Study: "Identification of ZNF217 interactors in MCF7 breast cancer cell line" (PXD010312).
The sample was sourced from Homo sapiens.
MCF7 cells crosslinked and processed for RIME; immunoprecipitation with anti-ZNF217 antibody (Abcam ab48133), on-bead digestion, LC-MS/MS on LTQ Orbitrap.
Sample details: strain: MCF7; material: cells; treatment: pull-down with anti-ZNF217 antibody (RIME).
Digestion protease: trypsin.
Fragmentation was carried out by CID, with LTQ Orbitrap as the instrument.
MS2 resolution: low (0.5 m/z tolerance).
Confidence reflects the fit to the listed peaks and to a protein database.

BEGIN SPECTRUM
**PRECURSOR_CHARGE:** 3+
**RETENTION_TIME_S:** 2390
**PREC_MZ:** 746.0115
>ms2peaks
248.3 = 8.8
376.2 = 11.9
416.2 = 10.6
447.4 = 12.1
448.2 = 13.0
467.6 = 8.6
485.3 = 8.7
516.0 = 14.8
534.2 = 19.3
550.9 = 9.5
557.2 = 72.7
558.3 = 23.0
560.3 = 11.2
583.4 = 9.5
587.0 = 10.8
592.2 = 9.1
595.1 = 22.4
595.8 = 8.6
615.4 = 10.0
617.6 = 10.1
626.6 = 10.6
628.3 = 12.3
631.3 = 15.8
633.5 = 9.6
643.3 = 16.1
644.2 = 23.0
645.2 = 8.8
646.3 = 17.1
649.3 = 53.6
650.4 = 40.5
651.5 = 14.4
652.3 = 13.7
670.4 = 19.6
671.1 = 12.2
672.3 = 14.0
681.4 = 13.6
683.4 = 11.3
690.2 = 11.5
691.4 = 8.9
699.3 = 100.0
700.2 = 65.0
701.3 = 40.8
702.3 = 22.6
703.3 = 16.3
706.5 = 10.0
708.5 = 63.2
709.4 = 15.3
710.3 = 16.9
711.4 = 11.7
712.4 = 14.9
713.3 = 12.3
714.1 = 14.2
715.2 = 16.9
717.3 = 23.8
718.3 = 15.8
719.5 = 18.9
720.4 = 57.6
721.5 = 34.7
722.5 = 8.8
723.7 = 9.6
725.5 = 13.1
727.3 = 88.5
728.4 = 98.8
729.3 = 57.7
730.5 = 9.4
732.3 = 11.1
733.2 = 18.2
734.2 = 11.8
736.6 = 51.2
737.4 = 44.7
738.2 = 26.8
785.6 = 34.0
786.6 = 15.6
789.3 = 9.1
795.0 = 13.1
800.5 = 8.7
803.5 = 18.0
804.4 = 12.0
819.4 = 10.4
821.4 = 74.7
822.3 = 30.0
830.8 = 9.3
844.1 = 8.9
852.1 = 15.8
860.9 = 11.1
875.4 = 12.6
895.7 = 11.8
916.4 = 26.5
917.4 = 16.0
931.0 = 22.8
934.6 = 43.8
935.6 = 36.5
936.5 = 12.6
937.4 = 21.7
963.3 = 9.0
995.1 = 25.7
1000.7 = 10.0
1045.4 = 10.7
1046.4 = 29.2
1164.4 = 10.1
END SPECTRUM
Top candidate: N[Deamidated]DGKNQDTEDALLTADSAQTK - 75%; NDGKN[Deamidated]QDTEDALLTADSAQTK - 15%
Source protein: Zinc finger protein 217 (ZNF217, O75362)
Protein positions: 535-555
Marked peaks (top candidate):
- y8, 821.4
- b13^2, 708.5
- y7, 720.4
- y6, 649.3
- y9, 934.6
- y7 M+1, 721.5
- b15-H2O^2, 785.6
- y8 M+1, 822.3
- b18^2, 931.0
- y5, 534.2
- b16^2, 852.1
- y4, 447.4
- y3, 376.2
- b17^2, 895.7
- b4, 416.2
- y12^2, 617.6
- y2, 248.3